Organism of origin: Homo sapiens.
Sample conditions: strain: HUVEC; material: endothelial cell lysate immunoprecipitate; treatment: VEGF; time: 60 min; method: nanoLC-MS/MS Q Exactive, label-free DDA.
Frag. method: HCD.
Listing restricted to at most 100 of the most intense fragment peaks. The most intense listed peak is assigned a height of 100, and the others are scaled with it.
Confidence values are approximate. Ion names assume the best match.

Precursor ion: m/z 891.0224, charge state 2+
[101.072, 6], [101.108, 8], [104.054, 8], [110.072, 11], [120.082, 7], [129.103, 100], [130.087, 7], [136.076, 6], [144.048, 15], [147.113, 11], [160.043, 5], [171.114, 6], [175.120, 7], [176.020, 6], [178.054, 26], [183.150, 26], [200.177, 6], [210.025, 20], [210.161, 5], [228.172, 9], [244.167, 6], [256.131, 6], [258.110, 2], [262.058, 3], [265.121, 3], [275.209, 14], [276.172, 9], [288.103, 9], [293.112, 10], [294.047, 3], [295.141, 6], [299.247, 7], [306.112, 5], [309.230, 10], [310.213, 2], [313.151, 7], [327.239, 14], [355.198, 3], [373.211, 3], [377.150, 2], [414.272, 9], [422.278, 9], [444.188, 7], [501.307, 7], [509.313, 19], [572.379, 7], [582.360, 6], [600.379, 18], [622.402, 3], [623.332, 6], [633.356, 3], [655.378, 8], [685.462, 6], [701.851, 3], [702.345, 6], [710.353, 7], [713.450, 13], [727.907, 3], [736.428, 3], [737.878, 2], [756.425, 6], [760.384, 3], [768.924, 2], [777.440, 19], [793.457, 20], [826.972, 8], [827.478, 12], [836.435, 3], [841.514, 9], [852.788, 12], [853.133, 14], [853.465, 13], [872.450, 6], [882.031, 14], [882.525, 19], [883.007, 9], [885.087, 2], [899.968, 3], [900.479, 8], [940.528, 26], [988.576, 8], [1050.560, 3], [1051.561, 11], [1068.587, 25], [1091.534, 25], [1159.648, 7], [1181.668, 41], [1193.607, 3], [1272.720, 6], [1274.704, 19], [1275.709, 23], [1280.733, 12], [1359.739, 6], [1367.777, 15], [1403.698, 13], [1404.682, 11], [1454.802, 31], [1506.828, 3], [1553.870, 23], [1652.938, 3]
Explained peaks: imm Q at 101.072, a1 at 101.108, imm F at 120.082, y1-18 at 129.103, y1-17 at 130.087, y1 at 147.113, a2 at 200.177, b2-18 at 210.161, b2 at 228.172, y2 at 275.209, internal FK at 276.172, a3 at 299.247, b3-18 at 309.230, b3-17 at 310.213, b3 at 327.239, internal VVSS at 373.211, b4 at 414.272, y3 at 422.278, b5 at 501.307, y4 at 509.313, a6 at 572.379, b6-18 at 582.360, b6 at 600.379, y5 at 622.402, a7 at 685.462, b7 at 713.450, y13^2 at 727.907, y6 at 736.428, y14-17^2 at 768.924, y14^2 at 777.440, y7 at 793.457, y15^2 at 826.972, y15^2 M+1 at 827.478, b8 at 841.514, p-18^2 at 882.031, p-18^2 M+1 at 882.525, y8 at 940.528, b9 at 988.576, y9-18 at 1050.560, y9-17 at 1051.561, y9 at 1068.587, b11 at 1159.648, y10 at 1181.668, b12 at 1272.720, y11 at 1280.733, y12 at 1367.777, y13 at 1454.802, b14 at 1506.828, y14 at 1553.870, y15 at 1652.938
Rank 1: KVVSSVLQFGNISFKK (prob. 99%)
Modified residues: none
Chemical formula: C83H137N21O22
Theoretical neutral mass: 1780.0247 Da
Precursor mass error: +3.1 ppm
Share of listed intensity explained: 60%
Protein match: Myosin-10 (MYH10, P35580)
Protein positions: 348-363
Taxon: Homo sapiens
Neutral mass: 1780.030 Da
Order not shown by the fragments: none